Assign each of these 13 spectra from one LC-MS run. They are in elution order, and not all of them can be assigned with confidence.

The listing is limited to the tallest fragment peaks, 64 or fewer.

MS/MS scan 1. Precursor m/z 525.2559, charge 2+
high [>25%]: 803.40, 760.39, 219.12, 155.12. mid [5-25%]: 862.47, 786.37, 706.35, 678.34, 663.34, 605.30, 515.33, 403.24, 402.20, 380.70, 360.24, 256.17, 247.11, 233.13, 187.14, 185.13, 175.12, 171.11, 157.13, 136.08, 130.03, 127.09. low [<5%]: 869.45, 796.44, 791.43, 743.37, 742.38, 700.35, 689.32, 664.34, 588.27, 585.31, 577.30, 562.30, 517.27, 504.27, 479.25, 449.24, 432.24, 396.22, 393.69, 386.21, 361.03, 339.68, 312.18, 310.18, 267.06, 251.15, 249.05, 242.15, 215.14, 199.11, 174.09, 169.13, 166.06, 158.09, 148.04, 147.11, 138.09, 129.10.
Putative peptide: M[Oxidation]VPTSDK[Carbamyl]GR
Posterior probability: 80%
Other possibilities: something unlisted [20%]
Assigned peaks:
ion	m/z
a2	219.12
y7	803.40
y7-NH3	786.37
y1	175.12
y6	706.35
y7++	402.20
b2	247.11
y5	605.30
y3	403.24
int. PT-CO	171.11
int. PT	199.11
y1-NH3	158.09
y7-NH3++	393.69
y5-NH3	588.27
y6-NH3	689.32
y3-NH3	386.21

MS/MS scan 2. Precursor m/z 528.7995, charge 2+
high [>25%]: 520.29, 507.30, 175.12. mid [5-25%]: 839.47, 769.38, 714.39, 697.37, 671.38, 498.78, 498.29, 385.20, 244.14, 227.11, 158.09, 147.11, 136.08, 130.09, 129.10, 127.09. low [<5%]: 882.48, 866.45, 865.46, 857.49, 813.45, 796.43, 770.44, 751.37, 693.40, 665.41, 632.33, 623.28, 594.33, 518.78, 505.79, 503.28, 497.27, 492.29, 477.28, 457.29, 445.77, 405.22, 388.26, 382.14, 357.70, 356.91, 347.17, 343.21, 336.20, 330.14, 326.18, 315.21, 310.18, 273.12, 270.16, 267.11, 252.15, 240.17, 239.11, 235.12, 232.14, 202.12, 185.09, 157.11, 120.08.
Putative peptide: SRVPK[Carbamyl]VGDR
Posterior probability: 90%
Assigned peaks:
ion	m/z
y1	175.12
parent-NH3++	520.29
b2-NH3	227.11
b2	244.14
y6	714.39
y6-NH3	697.37
y1-NH3	158.09
b8	882.48
y6++	357.70
b3	343.21
y3-NH3	330.14
b8-NH3	865.46
a3	315.21
y7-NH3	796.43
b5-NH3	594.33
b3-NH3	326.18
y7	813.45
b6-NH3	693.40
y3	347.17
y2-NH3	273.12
y1-H2O	157.11

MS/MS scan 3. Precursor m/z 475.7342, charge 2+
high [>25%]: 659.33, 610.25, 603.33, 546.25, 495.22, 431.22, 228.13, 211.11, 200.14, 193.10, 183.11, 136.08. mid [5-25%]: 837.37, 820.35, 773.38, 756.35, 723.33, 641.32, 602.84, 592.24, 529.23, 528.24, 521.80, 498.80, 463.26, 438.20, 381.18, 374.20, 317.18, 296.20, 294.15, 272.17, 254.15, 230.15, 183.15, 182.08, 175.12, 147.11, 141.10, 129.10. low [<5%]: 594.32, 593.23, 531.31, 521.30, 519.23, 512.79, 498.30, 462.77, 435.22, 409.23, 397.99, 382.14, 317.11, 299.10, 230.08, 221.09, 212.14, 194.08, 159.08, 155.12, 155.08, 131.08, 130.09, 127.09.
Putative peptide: LNIN[Deamidated]GGSM[Oxidation]K
Posterior probability: 99%
Assigned peaks:
ion	m/z
b2	228.13
y6-CH4SO	546.25
y6	610.25
a2	200.14
y7-CH4SO	659.33
b2-NH3	211.11
y5	495.22
y5-CH4SO	431.22
y7	723.33
y8-CH4SO	773.38
y2	294.15
y1-H2O	129.10
y8	837.37
y2-CH4SO	230.15
y6-H2O	592.24
y1	147.11
y8-NH3	820.35
y4	438.20
y3	381.18
y4-CH4SO	374.20
y3-CH4SO	317.18
int. N[Deamidated]GG	230.08
int. N[Deamidated]GGS	317.11
y1-NH3	130.09

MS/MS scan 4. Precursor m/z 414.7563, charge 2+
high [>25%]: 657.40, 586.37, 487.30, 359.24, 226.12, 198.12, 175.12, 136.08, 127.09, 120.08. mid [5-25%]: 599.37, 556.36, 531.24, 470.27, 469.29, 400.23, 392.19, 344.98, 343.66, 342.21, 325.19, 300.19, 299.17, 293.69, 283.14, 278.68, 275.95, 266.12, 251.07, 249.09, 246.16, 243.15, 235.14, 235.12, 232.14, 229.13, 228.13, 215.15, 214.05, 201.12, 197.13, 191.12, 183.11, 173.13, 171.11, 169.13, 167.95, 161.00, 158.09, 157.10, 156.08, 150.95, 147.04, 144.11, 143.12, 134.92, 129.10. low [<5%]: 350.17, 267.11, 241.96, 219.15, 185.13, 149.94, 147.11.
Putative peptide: K[Carbamyl]AVQLAR
Posterior probability: 75%
Other possibilities: [Carbamyl]-KAVQLAR [15%]
The site of the modification is ambiguous.
Assigned peaks under the best match:
ion	m/z
y4	487.30
y5	586.37
y1	175.12
y6	657.40
y3	359.24
b2-NH3	226.12
y2	246.16
int. AV-CO	143.12
b4	470.27
int. VQ	228.13
a1	144.11
y1-NH3	158.09
int. AV	171.11
b3-NH3	325.19
b3	342.21
y5++	293.69
y4-H2O	469.29
y2-NH3	229.13
a2	215.15
b2	243.15
int. AVQ	299.17
int. LA	185.13

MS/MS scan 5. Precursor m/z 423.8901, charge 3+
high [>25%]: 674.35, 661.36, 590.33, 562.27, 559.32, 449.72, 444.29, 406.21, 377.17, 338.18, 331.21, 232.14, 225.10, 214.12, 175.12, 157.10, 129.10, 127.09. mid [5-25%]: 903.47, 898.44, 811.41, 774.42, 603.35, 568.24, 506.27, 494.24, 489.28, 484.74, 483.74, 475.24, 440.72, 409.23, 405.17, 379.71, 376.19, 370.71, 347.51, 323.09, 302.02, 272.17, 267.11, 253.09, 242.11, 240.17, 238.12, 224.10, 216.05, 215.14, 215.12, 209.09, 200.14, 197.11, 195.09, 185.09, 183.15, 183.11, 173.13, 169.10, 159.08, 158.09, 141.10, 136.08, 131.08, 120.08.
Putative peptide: NLHELVSHYR selected as M+2
Posterior probability: 70%
Other possibilities: something unlisted [30%]
Assigned peaks:
ion	m/z
y1	175.12
y4	562.27
y2	338.18
a2	200.14
y3++	238.12
y3	475.24
y8+++	347.51
b4	494.24
y1-NH3	158.09
y7	903.47
imm. Y	136.08

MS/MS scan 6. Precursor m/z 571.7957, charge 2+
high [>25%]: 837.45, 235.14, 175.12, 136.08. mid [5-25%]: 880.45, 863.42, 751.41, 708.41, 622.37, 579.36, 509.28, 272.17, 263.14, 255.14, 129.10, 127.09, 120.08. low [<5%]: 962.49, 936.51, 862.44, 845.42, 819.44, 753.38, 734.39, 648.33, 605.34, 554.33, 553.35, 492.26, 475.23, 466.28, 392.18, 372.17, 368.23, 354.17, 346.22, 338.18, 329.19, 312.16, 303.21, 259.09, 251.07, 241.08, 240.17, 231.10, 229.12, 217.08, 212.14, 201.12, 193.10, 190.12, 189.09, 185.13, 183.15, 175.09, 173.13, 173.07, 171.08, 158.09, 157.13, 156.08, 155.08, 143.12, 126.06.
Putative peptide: YVEELYK[Carbamyl]R
Posterior probability: 90%
Assigned peaks:
ion	m/z
imm. Y	136.08
a2	235.14
y1	175.12
y6-NH3	863.42
b2	263.14
y6	880.45
y3	509.28
y4	622.37
y5	751.41
y3-NH3	492.26
int. EE	259.09
int. VE-CO	201.12
y1-NH3	158.09
y4-NH3	605.34
int. VE	229.12
y5-NH3	734.39
y2-NH3	329.19
y2	346.22
y6-H2O	862.44
y7-NH3	962.49
b3	392.18
int. EE-CO	231.10
int. EE-H2O	241.08

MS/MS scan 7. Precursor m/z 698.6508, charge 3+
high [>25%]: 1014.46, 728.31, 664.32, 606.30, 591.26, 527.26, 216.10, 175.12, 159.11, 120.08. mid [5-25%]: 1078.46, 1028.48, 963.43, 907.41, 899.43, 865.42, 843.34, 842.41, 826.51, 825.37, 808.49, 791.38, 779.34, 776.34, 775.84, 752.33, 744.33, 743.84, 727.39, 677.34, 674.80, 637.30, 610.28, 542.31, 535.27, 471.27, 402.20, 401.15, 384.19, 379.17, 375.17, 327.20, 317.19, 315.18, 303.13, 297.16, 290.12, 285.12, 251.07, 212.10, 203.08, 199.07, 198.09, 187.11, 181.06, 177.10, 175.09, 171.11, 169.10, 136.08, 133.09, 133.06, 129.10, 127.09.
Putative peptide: not identified

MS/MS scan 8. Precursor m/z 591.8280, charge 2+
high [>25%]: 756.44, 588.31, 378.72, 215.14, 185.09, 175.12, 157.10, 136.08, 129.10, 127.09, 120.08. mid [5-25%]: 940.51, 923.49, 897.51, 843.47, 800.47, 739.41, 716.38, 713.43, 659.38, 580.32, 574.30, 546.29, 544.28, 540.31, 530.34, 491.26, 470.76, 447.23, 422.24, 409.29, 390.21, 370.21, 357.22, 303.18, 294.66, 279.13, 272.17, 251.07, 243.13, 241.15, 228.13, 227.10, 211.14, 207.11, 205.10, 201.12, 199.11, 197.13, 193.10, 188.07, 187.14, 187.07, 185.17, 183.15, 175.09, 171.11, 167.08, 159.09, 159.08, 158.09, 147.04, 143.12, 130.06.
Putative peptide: ELPSPEALK[Carbamyl]R
Posterior probability: 85%
Other possibilities: something unlisted [15%]
Assigned peaks:
ion	m/z
y1	175.12
a2	215.14
y6++	378.72
y6	756.44
y4	530.34
y5	659.38
y7	843.47
y6-NH3	739.41
y8	940.51
y1-NH3	158.09
b2	243.13
y8-NH3	923.49
y7++	422.24
y6-NH3++	370.21
y8++	470.76

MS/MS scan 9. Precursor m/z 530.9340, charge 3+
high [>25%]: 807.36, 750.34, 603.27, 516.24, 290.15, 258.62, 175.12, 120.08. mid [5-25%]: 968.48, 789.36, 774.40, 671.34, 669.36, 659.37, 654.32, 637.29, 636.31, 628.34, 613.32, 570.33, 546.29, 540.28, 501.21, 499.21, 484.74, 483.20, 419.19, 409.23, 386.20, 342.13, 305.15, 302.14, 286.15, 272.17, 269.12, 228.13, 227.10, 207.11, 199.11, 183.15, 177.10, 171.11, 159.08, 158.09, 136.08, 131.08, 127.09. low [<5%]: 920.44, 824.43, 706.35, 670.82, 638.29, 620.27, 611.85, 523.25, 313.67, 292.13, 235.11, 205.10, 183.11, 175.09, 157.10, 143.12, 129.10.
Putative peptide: TGLNK[Carbamyl]NLGFSPEDR
Posterior probability: 90%
Assigned peaks:
ion	m/z
imm. F	120.08
y4	516.24
y1	175.12
y5	603.27
y7	807.36
y4++	258.62
y2	290.15
y6	750.34
y3	419.19
b6	671.34
b6-NH3	654.32
y4-NH3	499.21
int. GF-CO	177.10
b2	159.08
b5-NH3	540.28
int. GL	171.11
b4	386.20
y5++	302.14
int. FS-CO	207.11
int. PE-CO	199.11
y1-NH3	158.09
int. PE	227.10
a2	131.08
int. LN	228.13
int. NK[Carbamyl]	286.15
int. PED	342.13
y8	920.44
int. GL-CO	143.12
int. FS	235.11
b8-NH3	824.43
int. GF	205.10
int. GFS	292.13

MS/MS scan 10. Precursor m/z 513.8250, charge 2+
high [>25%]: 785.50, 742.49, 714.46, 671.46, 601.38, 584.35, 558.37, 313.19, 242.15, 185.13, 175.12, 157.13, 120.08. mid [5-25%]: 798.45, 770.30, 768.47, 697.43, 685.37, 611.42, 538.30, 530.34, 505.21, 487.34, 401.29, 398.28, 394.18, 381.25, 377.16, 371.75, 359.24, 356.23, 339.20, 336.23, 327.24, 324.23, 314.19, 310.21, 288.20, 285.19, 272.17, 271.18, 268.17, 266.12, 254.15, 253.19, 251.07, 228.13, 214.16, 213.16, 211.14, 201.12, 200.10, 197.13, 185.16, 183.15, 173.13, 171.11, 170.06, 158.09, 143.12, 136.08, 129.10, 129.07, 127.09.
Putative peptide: AGLALAK[Carbamyl]ALR
Posterior probability: 90%
Assigned peaks:
ion	m/z
b3	242.15
y1	175.12
y6	714.46
y5	601.38
y7	785.50
b4	313.19
int. LA-CO	157.13
int. LA	185.13
y5-NH3	584.35
y4	530.34
y3	359.24
a4	285.19
y6-NH3	697.43
y7-NH3	768.47
y2	288.20
int. GL	171.11
y1-NH3	158.09
int. GL-CO	143.12
b2	129.07
y2-NH3	271.18
a3	214.16
int. LAK[Carbamyl]	356.23

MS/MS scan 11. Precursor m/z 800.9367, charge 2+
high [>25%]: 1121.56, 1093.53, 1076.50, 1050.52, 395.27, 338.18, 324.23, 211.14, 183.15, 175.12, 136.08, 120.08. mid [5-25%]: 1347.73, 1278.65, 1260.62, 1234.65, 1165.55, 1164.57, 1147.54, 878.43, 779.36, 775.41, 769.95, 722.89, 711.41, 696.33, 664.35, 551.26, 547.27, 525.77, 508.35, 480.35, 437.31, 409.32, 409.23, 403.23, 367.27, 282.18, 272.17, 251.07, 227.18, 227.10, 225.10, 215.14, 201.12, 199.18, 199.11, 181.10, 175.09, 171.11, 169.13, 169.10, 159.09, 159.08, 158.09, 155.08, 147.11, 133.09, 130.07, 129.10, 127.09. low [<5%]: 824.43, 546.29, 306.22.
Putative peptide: IPLLAPEK[Carbamyl]TAADYR
Posterior probability: 65%
Other possibilities: something unlisted [35%]
Assigned peaks:
ion	m/z
b2	211.14
y2	338.18
b3	324.23
a2	183.15
int. PLLA	395.27
y1	175.12
imm. Y	136.08
y9	1093.53
y9-NH3	1076.50
int. LAP	282.18
b4	437.31
y10-NH3	1147.54
a4	409.32
y10	1164.57
int. PE-CO	199.11
int. LL-CO	199.18
y9++	547.27
a5	480.35
int. LL	227.18
y6	696.33
b5	508.35
y1-NH3	158.09
int. PE	227.10
y11-NH3	1260.62
int. AP	169.10
b3-H2O	306.22

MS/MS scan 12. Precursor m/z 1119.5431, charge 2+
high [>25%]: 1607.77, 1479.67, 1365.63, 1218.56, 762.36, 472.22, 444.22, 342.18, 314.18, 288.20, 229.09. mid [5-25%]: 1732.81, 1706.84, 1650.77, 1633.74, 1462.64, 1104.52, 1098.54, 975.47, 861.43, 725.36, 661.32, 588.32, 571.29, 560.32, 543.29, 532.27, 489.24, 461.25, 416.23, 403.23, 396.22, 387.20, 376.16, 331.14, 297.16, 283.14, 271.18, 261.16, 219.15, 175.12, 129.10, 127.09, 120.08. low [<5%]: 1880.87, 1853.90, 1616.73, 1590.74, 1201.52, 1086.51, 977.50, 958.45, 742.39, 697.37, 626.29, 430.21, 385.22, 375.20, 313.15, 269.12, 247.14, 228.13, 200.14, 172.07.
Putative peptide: GGNLFVK[Carbamyl]NFNENVTEEDLR
Posterior probability: 90%
Assigned peaks:
ion	m/z
y2	288.20
b3	229.09
y12	1479.67
y6	762.36
y10	1218.56
b4	342.18
y11	1365.63
b5-NH3	472.22
a4	314.18
y8	975.47
y1	175.12
y13-NH3	1633.74
b5	489.24
y4	532.27
y9	1104.52
y3	403.23
imm. F	120.08
y5	661.32
a5	461.25
b6-NH3	571.29
y7	861.43
y12-NH3	1462.64
y14-NH3	1732.81
b6	588.32
int. LF	261.16
y2-NH3	271.18
y13	1650.77
int. FV-CO	219.15
int. NFN	376.16
a6	560.32
y9-H2O	1086.51
y10-NH3	1201.52
int. FV	247.14
int. NLF	375.20
int. NL	228.13
y8-NH3	958.45
int. NL-CO	200.14
b7-NH3	742.39
y3-H2O	385.22
int. GN	172.07

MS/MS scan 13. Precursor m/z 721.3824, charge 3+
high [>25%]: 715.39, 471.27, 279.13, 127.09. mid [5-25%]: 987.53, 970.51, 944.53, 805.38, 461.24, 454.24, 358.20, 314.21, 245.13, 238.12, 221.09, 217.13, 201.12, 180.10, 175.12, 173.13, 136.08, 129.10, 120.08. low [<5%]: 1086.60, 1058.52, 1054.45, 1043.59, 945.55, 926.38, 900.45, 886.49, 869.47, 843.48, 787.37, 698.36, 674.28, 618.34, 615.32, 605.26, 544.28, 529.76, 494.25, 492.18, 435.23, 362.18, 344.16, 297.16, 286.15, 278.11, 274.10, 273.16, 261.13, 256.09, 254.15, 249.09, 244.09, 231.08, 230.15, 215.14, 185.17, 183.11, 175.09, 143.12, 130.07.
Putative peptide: SIIM[Oxidation]TAGDLSAVTK[Carbamyl]PFPAQR
Posterior probability: 90%
Assigned peaks:
ion	m/z
y6	715.39
y4	471.27
a2	173.13
b2	201.12
y1	175.12
y8	987.53
y4-NH3	454.24
int. PF-CO	217.13
y8-NH3	970.51
imm. F	120.08
b8	805.38
int. PF	245.13
y6++	358.20
b3	314.21
b4	461.24
int. TK[Carbamyl]	273.16
y6-NH3	698.36
y5	618.34
b8-H2O	787.37
y7	886.49
int. M[Oxidation]T	249.09
b2-H2O	183.11
int. IM[Oxidation]	261.13
y7-NH3	869.47
b6-H2O	615.32
int. PAQ	297.16
int. IM[Oxidation]T	362.18
int. AGD	244.09
int. M[Oxidation]T-H2O	231.08
int. IM[Oxidation]T-H2O	344.16
b5-H2O	544.28
y9	1086.60
y2-NH3	286.15
b9-H2O	900.45
b11-H2O	1058.52

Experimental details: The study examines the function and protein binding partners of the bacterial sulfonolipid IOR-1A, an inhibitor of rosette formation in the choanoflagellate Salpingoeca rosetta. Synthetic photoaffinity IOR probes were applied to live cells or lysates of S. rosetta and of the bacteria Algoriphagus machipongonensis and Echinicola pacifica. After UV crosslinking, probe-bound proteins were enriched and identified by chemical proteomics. Proteins were proteolysed with trypsin.